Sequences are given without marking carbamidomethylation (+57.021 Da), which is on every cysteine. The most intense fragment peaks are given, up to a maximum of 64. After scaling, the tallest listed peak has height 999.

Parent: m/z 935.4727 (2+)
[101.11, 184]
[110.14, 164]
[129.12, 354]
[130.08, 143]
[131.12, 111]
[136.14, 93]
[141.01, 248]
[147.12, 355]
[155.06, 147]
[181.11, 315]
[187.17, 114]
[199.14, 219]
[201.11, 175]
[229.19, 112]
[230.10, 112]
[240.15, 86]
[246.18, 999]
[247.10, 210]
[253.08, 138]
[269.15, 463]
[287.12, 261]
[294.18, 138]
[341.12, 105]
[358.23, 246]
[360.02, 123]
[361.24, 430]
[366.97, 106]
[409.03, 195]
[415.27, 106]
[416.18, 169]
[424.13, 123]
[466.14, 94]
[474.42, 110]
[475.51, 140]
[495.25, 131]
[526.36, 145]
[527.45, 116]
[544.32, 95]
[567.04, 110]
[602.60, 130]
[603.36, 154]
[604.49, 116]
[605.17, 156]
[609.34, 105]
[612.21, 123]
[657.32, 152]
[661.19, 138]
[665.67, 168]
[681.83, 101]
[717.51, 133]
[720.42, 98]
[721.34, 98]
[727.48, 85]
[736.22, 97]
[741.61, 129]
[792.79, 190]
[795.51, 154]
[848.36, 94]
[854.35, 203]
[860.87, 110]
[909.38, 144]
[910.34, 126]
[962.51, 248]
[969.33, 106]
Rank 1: GTQAGEIHDLKDMLDVK (99%)
PTMs: none
Formula: C79H132N22O28S
Monoisotopic mass: 1868.9302 Da
Explained peaks:
y(2)	246.18
b(3)-H2O	269.15
y(3)	361.24
y(1)	147.12
y(1)-H2O	129.12
b(3)	287.12
b(2)-H2O	141.01
b(4)	358.23
immonium H	110.14
b(7)	657.32
b(9)	909.38
y(2)-NH3	229.19
y(4)	474.42
b(5)	415.27
b(4)-NH3	341.12
y(6)	720.42
b(6)	544.32
y(7)	848.36

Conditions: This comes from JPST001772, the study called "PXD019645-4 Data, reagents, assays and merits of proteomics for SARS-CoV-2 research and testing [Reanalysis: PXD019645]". Protease used: trypsin. Instrument for these spectra: Orbitrap Fusion Lumos. Fragment tolerance: 0.5 m/z.